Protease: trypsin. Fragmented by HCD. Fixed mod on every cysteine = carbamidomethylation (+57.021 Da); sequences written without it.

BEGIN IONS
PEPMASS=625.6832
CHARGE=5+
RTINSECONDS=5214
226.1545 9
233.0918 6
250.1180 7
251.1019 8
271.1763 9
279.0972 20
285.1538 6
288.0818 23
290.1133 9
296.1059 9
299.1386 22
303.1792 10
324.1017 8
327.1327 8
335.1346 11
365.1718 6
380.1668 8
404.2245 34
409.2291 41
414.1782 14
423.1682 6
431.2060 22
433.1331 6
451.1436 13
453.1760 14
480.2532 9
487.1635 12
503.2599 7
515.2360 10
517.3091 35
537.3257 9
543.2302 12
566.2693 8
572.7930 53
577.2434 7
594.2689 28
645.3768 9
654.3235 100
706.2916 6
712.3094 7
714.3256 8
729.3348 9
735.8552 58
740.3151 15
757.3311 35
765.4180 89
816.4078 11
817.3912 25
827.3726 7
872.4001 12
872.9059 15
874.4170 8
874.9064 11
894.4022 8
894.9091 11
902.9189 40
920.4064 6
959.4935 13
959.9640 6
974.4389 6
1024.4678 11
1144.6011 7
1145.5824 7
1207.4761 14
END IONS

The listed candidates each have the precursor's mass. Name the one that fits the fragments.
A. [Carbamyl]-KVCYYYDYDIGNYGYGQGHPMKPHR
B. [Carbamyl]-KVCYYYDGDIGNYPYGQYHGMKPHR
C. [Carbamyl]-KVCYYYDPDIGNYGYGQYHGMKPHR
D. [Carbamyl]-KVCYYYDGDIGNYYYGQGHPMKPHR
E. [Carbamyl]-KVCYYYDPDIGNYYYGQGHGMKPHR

D fits best. Matched fragment ions of the b and y series: 13 for A, 12 for B, 7 for C, 17 for D and 7 for E.

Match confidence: 99%
Ion assignments:
- 226.1545: int. KP
- 251.1019: int. YD-CO
- 271.1763: b(2)+
- 279.0972: int. YD
- 285.1538: int. IGN
- 288.0818: int. DGD
- 296.1059: int. CY-CO
- 299.1386: int. YY-CO
- 324.1017: int. CY
- 327.1327: int. YY
- 335.1346: int. GNY
- 380.1668: int. GQGH
- 409.2291: y(3)+
- 414.1782: b(3)-NH3+
- 423.1682: int. VCY
- 431.2060: b(3)+
- 451.1436: int. YDGD
- 480.2532: y(8)++
- 487.1635: int. CYY
- 537.3257: y(4)+
- 572.7930: y(10)++
- 577.2434: b(4)-NH3+
- 594.2689: b(4)+
- 654.3235: y(11)++
- 729.3348: a(5)+
- 735.8552: y(12)++
- 740.3151: b(5)-NH3+
- 757.3311: b(5)+
- 765.4180: y(6)+
- 817.3912: y(13)++
- 874.4170: y(14)++
- 894.4022: y(15)-NH3++
- 894.9091: y(15)-NH3++ M+1
- 902.9189: y(15)++
- 920.4064: b(6)+
- 959.4935: y(8)+
- 1207.4761: b(9)+